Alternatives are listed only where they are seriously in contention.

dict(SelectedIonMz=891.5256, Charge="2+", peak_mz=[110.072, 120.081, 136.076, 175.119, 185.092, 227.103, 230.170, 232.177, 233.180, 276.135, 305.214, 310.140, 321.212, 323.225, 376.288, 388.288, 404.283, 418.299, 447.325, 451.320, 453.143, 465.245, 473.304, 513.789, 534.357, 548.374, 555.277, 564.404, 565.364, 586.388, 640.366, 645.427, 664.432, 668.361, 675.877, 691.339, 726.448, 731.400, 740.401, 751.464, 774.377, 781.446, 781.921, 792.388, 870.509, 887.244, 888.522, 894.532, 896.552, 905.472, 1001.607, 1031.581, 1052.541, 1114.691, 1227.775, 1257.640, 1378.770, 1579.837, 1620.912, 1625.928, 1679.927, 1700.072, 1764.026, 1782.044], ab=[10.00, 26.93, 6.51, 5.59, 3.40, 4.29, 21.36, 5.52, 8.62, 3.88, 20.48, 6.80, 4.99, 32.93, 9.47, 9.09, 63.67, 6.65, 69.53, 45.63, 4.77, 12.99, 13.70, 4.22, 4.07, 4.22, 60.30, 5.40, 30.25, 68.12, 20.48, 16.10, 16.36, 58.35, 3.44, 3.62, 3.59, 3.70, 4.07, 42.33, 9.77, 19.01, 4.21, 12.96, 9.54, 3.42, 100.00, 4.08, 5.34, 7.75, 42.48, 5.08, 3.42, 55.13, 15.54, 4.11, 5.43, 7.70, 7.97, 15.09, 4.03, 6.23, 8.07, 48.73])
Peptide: (tmtpro)-VC(triox)LLIHSVNK(tmtpro)
ID confidence: highly likely
Formula: C66[13C]14H138N16[15N]4O22S; Precursor error: +0.0 ppm; Backbone bonds with an ion: 9 of 9; Protein: Myotilin isoform X1 (MYOT, A0A9F2NW81); Residues: 425-434; Neutral mass: 1781.037 Da; Stretches of unproven order: none
Interpreted peaks: 451.320 is y1, 565.364 is y2, 664.432 is y3, 751.464 is y4, 888.522 is y5, 1001.607 is y6, 1114.691 is y7, 1227.775 is y8, 1378.770 is y9, 404.283 is b1, 555.277 is b2, 668.361 is b3, 781.446 is b4, 894.532 is b5, 1031.581 is b6, 870.509 is y5-18, 376.288 is a1, 640.366 is a3, 1782.044 is precursor, 110.072 is immonium H, 305.214 is whole tag

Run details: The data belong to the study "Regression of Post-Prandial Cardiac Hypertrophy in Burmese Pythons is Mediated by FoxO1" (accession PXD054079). This one is from Python bivittatus. Sample details: material: heart ventricle tissue; mixed: pooled feeding timepoints (TMT multiplex). Proteins were cut into peptides with trypsin. These spectra were measured on Q Exactive HF-X. These are deconvoluted peaks, so an ion of higher charge, the precursor included, can appear at its 1+ m/z.